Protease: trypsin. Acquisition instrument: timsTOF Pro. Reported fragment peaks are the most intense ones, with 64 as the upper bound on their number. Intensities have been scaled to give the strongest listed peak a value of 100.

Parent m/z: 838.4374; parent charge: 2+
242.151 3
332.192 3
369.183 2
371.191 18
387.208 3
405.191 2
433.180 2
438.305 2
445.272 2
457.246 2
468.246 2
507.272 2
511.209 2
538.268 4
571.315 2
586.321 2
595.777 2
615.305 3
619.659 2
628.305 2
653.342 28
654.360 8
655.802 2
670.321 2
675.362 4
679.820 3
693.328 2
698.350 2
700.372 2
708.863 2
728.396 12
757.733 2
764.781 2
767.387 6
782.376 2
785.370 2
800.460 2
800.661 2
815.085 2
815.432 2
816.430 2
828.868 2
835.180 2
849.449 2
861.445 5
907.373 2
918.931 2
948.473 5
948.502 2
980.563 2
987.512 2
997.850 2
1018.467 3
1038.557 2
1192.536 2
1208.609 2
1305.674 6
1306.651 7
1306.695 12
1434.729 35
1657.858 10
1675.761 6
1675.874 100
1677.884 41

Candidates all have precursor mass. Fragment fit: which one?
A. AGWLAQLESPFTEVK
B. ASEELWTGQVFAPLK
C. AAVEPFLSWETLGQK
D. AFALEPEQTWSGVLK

Answer: C

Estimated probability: 0.99
Interpreted peaks:
b3	242.151
y3	332.192
b4	371.191
y4	445.272
b5	468.246
b6	615.305
y11++	653.342
y6	675.362
y12-H2O++	708.863
b7	728.396
y13++	767.387
b8	815.432
y7	861.445
y8	948.473
y10	1208.609
y11	1305.674
y12	1434.729